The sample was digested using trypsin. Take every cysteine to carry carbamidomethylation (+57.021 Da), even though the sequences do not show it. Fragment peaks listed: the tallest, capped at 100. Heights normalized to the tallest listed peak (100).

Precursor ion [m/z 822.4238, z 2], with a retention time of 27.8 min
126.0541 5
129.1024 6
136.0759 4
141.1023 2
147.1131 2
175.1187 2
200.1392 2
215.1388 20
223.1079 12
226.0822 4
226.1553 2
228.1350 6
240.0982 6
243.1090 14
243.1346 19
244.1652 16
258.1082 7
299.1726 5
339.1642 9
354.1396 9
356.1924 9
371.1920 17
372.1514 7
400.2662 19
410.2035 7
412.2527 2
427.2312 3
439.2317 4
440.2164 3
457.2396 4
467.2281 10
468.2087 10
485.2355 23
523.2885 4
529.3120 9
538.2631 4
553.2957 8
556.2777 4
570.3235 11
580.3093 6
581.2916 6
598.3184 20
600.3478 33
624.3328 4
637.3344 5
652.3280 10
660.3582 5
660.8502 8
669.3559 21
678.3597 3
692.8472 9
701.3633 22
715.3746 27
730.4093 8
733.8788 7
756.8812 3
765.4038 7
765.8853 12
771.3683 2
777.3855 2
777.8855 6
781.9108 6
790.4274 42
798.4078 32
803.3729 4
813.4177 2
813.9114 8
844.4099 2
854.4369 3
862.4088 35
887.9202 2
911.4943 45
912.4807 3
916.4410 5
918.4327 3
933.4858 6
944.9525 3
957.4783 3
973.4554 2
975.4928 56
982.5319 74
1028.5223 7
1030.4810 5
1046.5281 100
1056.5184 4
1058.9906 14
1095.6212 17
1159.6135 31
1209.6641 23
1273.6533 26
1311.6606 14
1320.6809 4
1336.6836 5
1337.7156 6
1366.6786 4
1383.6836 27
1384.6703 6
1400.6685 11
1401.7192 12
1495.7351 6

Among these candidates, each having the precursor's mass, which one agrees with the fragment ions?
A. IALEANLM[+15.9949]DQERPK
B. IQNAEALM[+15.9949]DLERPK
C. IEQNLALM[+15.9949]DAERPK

Option: C; peptide: IEQNLALM[+15.9949]DAERPK. b and y ions matched in the spectrum: 6 for A, 9 for B and 22 for C.

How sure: very strong, 99%
Peak assignments: 129.10 [y1-18]; 147.11 [y1]; 200.14 [int. NL-28]; 215.14 [a2]; 226.16 [y2-18]; 228.14 [int. NL]; 240.10 [int. EQ-18]; 243.11 [int. QN]; 243.13 [b2]; 244.17 [y2]; 258.11 [int. EQ]; 299.17 [int. NLA]; 354.14 [int. EQN-18]; 356.19 [int. QNL]; 371.19 [b3]; 372.15 [int. EQN]; 400.27 [y3]; 412.25 [int. NLAL]; 427.23 [int. QNLA]; 457.24 [a4]; 467.23 [b4-18]; 468.21 [b4-17]; 485.24 [b4]; 529.31 [y4]; 570.32 [a5]; 580.31 [y10^2+]; 581.29 [b5-17]; 598.32 [b5]; 600.35 [y5]; 637.33 [y11^2+]; 652.33 [b6-17]; 669.36 [b6]; 692.85 [y12-17^2+]; 701.36 [y12^2+]; 715.37 [y6]; 733.88 [y13-64^2+]; 756.88 [y13-18^2+]; 765.40 [b7-17]; 765.89 [y13^2+]; 790.43 [prec-64^2+]; 798.41 [y7-64]; 813.42 [prec-18^2+]; 813.91 [prec-17^2+]; 844.41 [y7-18]; 862.41 [y7]; 911.49 [y8-64]; 957.48 [y8-18]; 975.49 [y8]; 982.53 [y9-64]; 1028.52 [y9-18]; 1046.53 [y9]; 1095.62 [y10-64]; 1159.61 [y10]; 1209.66 [y11-64]; 1273.65 [y11]; 1336.68 [b12-64]; 1337.72 [y12-64]; 1400.67 [b12]; 1401.72 [y12]